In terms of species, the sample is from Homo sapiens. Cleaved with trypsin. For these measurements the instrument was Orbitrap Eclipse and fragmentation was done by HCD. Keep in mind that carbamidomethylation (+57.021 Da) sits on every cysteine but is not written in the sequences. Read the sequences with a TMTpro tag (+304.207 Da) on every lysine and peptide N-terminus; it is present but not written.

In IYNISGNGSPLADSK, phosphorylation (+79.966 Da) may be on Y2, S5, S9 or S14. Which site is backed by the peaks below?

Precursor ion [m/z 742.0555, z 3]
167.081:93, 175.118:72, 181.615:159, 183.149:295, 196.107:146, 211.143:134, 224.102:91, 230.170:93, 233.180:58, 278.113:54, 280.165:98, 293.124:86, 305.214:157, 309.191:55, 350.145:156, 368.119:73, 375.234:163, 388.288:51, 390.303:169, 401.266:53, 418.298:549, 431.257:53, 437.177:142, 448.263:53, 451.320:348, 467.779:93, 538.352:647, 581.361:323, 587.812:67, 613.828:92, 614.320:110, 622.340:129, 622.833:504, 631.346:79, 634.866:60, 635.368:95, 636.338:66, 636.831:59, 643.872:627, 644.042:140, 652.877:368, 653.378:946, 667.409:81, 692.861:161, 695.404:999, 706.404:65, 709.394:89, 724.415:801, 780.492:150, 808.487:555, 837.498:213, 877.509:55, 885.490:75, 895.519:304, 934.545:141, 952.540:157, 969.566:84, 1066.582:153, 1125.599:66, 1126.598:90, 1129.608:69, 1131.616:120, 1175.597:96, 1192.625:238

Localization to S9 is in line with b(5) at 895.519, b(6) at 952.540 and b(7) at 1066.582; localization to S5 is not. y(2) at 538.352, y(3) at 653.378 and y(4) at 724.415 will fit S9 but will not fit S14. What is seen for b(2) at 581.361, b(3) at 695.404 and b(4) at 808.487 fits S9 and does not fit Y2. IYNISGNGS[+79.9663]PLADSK, with S9 as the site.

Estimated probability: 99%
Peak annotations:
695.40,b(3)
653.38,y(3)
724.42,y(4)
538.35,y(2)
808.49,b(4)
418.30,b(1)
451.32,y(1)
581.36,b(2)
895.52,b(5)
183.15,int. PL-CO
1192.63,b(9)-H3PO4
837.50,y(5)
390.30,a(1)
305.21,intact tag
952.54,b(6)
1066.58,b(7)
780.49,a(4)
934.55,y(6)
211.14,int. PL
635.37,y(3)-H2O
467.78,y(6)^2
709.39,parent-H3PO4^3
667.41,a(3)
706.40,y(4)-H2O
877.51,b(5)-H2O
278.11,int. YN